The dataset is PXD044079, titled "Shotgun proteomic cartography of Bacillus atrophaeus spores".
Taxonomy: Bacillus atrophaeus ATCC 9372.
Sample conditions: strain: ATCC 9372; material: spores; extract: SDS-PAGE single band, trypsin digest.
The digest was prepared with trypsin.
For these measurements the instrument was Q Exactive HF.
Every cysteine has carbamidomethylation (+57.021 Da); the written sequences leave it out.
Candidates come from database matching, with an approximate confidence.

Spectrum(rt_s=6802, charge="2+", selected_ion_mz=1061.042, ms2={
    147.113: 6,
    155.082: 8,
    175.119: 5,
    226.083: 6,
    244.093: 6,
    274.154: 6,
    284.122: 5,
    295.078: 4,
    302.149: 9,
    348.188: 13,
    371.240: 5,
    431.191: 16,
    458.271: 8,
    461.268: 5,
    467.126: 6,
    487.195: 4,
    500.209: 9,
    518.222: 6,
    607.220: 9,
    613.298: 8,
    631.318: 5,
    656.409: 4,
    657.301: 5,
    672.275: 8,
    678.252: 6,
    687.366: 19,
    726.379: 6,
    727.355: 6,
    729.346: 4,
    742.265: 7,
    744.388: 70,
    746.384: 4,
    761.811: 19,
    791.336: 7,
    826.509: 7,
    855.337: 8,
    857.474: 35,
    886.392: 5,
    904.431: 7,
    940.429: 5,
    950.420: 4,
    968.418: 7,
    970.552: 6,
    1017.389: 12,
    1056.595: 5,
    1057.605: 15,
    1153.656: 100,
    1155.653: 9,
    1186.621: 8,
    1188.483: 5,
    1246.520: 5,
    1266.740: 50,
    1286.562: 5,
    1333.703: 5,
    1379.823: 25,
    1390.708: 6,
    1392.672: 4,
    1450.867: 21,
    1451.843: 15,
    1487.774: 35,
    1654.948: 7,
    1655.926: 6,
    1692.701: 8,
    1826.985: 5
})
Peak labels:
1153.656 y11+
1266.740 y12+
1379.823 y13+
1450.867 y14+
607.220 b6-CH4SO+
458.271 y4+
855.337 b8+
1654.948 y16+
791.336 b8-CH4SO+
826.509 y8+
968.418 b9+
467.126 b4+
678.252 b7-CH4SO+
1826.985 y18+
175.119 y1+
940.429 a9+
371.240 y3+
1056.595 y10+
656.409 y6+
295.078 b2+
Peptide candidates:
* M(ox)M(ox)GDGFAILPTEGIVVSPVR - confident, 99%
Mods: oxidation on M1 and oxidation on M2; Chemical formula: C93H153N23O29S2; Monoisotopic mass: 2120.0646 Da; Bond coverage: 12 of 19; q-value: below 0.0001; From protein: PTS system glucose-specific transporter subunit IICBA (BATR1942_04710, A0ABM5LVL4); Protein positions: 575-594; Organism: Bacillus atrophaeus
Apparently also in the isolation window: GIPGGQM(ox)ANTEDVENYPGFESILGPELSNK (3+, m/z 1060.50): y1+ 147.113, y3+ 348.188, y4+ 461.268, b7+ 657.301, y6+ 687.366, y7+ 744.388, y8+ 857.474, y9+ 970.552, b13+ 1286.562, y12+ 1333.703, y14+ 1487.774